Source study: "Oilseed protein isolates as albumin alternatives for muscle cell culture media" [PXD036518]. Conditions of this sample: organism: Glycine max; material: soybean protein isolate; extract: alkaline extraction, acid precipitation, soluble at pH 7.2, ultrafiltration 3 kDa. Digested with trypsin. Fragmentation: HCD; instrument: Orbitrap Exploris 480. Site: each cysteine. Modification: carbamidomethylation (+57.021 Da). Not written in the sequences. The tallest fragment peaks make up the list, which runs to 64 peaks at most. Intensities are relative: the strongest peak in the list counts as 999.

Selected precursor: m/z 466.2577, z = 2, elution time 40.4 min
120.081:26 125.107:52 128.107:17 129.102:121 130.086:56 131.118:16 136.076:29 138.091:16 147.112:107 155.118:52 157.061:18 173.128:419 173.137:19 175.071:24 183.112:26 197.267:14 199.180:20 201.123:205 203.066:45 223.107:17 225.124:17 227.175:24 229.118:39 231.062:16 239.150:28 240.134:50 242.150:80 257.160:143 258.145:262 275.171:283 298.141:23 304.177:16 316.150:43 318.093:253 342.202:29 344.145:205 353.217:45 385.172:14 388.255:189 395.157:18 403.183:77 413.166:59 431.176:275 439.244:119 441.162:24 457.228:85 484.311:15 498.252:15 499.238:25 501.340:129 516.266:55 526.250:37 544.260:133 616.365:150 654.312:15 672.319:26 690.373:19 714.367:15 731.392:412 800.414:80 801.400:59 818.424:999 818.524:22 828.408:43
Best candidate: LSDDLLQK, high
Modifications: none; Calculated mass: 930.5022 Da; Precursor mass error: -1.5 ppm; Intensity explained: 87%; Residues whose order the peaks leave open: none
Peak assignments:
120.081 26 unknown
125.107 52 unknown
128.107 17 unknown
129.102 121 y1-H2O
130.086 56 y1-NH3
131.118 16 unknown
136.076 29 unknown
138.091 16 unknown
147.112 107 y1
155.118 52 unknown
157.061 18 unknown
173.128 419 a2
173.137 19 unknown
175.071 24 internal-SD-CO
183.112 26 b2-H2O
197.267 14 unknown
199.180 20 internal-LL-CO
201.123 205 b2
203.066 45 internal-SD
223.107 17 unknown
225.124 17 unknown
227.175 24 internal-LL
229.118 39 internal-DL
231.062 16 internal-DD
239.150 28 unknown
240.134 50 unknown
242.150 80 internal-LQ
257.160 143 y2-H2O
258.145 262 y2-NH3
275.171 283 y2
298.141 23 b3-H2O
304.177 16 unknown
316.150 43 b3
318.093 253 internal-SDD
342.202 29 internal-DLL
344.145 205 internal-DDL
353.217 45 unknown
385.172 14 unknown
388.255 189 y3
395.157 18 unknown
403.183 77 a4
413.166 59 b4-H2O
431.176 275 b4
439.244 119 unknown
441.162 24 unknown
457.228 85 internal-DDLL
484.311 15 y4-NH3
498.252 15 unknown
499.238 25 unknown
501.340 129 y4
516.266 55 a5
526.250 37 b5-H2O
544.260 133 b5
616.365 150 y5
654.312 15 unknown
672.319 26 unknown
690.373 19 unknown
714.367 15 y6-NH3
731.392 412 y6
800.414 80 y7-H2O
801.400 59 y7-NH3
818.424 999 y7
818.524 22 unknown
828.408 43 unknown